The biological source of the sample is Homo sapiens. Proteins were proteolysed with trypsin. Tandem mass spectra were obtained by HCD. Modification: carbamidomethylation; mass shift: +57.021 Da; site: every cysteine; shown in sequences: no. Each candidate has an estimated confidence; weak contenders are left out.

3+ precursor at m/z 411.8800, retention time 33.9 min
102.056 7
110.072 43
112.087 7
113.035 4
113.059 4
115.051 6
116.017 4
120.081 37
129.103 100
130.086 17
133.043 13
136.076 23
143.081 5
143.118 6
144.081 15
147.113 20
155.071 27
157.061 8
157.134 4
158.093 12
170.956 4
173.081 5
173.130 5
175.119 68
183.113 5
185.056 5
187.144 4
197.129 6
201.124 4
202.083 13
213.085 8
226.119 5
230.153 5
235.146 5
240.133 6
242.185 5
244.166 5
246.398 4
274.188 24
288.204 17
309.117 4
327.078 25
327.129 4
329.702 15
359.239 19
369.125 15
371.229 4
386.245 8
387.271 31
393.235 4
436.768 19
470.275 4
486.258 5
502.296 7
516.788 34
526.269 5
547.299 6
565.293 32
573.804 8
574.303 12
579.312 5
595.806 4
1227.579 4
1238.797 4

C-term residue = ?
Arginine (R).

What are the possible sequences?
SNCTLRDVLR, probability 0.90

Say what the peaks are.
112.087 = R-NH3 immonium | 133.043 = C(cam) immonium | 158.093 = y1-NH3 | 175.119 = y1 | 185.056 = b2-NH3 | 202.083 = b2 | 288.204 = y2 | 329.702 = y5^2 | 386.245 = y6^2 | 387.271 = y3 | 436.768 = y7^2 | 502.296 = y4 | 516.788 = y8^2 | 565.293 = y9-NH3^2 | 573.804 = y9^2 | 574.303 = y9^2 M+1

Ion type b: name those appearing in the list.
b2.

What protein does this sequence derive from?
E3 ubiquitin-protein ligase RNF213 (RNF213, Q63HN8), residues 1734 to 1743.